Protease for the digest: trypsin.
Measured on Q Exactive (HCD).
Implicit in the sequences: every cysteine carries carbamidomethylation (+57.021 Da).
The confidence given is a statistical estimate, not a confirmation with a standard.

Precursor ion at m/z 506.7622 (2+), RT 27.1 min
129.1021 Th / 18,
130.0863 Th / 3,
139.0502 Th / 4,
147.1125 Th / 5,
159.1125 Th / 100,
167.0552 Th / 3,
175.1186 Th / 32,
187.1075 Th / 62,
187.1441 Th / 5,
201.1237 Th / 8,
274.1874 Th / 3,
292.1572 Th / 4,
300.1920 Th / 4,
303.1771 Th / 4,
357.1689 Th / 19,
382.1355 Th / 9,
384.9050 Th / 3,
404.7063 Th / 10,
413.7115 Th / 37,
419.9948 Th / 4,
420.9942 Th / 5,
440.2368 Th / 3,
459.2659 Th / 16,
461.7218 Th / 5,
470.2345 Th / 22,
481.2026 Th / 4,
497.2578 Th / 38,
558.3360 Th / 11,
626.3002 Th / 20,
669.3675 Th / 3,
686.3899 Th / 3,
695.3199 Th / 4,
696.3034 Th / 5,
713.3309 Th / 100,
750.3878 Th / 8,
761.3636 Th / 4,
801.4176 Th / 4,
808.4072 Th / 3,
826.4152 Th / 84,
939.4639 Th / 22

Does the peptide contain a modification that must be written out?
No, none to report.

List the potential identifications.
- SVLSEGHQR | confident, 99%

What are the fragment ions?
- a(2), 159.1125
- y(1), 175.1186
- b(2), 187.1075
- int. LS, 201.1237
- b(3), 300.1920
- y(2), 303.1771
- y(6)++, 357.1689
- y(7)-H2O++, 404.7063
- y(7)++, 413.7115
- y(3), 440.2368
- y(4), 497.2578
- y(5), 626.3002
- y(6)-H2O, 695.3199
- y(6)-NH3, 696.3034
- y(6), 713.3309
- y(7)-H2O, 808.4072
- y(7), 826.4152